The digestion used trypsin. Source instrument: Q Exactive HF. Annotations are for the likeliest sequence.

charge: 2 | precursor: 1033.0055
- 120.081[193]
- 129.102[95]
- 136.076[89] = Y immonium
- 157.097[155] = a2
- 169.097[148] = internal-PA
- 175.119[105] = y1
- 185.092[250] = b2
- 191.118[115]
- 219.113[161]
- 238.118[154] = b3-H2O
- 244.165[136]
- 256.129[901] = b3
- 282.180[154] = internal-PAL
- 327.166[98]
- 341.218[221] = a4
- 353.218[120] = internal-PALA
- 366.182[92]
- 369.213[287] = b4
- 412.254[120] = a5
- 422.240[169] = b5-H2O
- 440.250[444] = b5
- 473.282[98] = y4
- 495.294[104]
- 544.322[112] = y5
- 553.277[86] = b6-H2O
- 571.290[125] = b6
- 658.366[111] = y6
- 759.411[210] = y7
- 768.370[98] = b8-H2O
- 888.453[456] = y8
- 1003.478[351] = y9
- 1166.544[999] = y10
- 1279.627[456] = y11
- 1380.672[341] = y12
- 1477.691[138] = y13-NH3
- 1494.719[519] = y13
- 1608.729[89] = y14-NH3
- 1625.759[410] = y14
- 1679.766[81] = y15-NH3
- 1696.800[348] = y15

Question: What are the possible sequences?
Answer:
1. SPALAMNTIYDETNAANLR (99%)